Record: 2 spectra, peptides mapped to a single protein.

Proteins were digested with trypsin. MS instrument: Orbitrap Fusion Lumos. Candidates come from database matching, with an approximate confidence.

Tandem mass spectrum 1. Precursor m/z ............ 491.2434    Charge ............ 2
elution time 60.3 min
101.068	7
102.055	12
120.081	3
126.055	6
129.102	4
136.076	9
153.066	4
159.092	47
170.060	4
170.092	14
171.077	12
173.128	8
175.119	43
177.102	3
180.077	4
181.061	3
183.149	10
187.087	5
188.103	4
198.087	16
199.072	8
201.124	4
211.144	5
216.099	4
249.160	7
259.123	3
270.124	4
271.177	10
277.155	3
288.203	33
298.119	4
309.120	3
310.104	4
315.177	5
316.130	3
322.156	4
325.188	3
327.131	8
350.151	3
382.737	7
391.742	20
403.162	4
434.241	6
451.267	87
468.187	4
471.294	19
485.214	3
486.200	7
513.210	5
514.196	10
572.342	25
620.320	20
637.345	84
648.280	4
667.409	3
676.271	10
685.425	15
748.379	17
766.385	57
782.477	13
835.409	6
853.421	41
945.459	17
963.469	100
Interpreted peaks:
* 175.119 = y1
* 288.203 = y2
* 451.267 = y3
* 637.345 = y4
* 766.385 = y5
* 853.421 = y6
* 216.099 = b2
* 271.177 = y2-NH3
* 434.241 = y3-NH3
* 620.320 = y4-NH3
* 748.379 = y5-H2O
* 835.409 = y6-H2O
* 198.087 = b2-H2O
* 199.072 = b2-NH3
* 327.131 = b3-H2O
* 513.210 = b4-H2O
* 514.196 = b4-NH3
* 676.271 = b5-H2O
* 188.103 = a2
* 249.160 = int(YI-CO)
* 277.155 = int(YI)
* 298.119 = int(EW-H2O)
* 316.130 = int(EW)
* 322.156 = int(WY-CO)
* 350.151 = int(WY)
* 403.162 = int(SEW)
* 102.055 = imm. E
* 136.076 = imm. Y
* 159.092 = imm. W
Plausible peptides:
#1 QSEWYIR	0.99
Likely co-fragmented peptide: ISPLTPNLK [z=2] - b2 201.124, y4 471.294, y5 572.342, y6 685.425, y7 782.477

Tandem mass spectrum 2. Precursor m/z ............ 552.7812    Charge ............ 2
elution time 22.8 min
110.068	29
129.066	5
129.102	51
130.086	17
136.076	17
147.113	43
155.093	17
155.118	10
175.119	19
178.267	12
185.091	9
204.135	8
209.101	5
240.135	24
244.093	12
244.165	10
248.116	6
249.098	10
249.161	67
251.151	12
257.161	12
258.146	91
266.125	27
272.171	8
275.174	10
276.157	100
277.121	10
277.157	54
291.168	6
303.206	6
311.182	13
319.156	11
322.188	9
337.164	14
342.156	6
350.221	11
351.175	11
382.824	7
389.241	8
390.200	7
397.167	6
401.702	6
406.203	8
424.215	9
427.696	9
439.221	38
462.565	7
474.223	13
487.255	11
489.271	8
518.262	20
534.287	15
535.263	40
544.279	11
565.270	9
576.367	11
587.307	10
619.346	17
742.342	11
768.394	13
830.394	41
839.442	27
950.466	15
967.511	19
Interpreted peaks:
* 147.113 = y1
* 275.174 = y2
* 518.262 = y4
* 768.394 = y6
* 839.442 = y7
* 967.511 = y8
* 266.125 = b2
* 337.164 = b3
* 474.223 = b4
* 587.307 = b5
* 351.175 = b6++
* 830.394 = b7
* 129.102 = y1-H2O
* 130.086 = y1-NH3
* 257.161 = y2-H2O
* 258.146 = y2-NH3
* 950.466 = y8-NH3
* 248.116 = b2-H2O
* 249.098 = b2-NH3
* 319.156 = b3-H2O
* 322.188 = int(AHI)
Plausible peptides:
#1 HQAHINEQK	0.99

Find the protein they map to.
Uncharacterized protein (g.16097, A0A1B6G5A7, Cuerna arida).

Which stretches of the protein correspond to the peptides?
HQAHINEQK (77-85), QSEWYIR (123-129).

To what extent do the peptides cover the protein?
Residue count: 16 covered of 265 total (6%).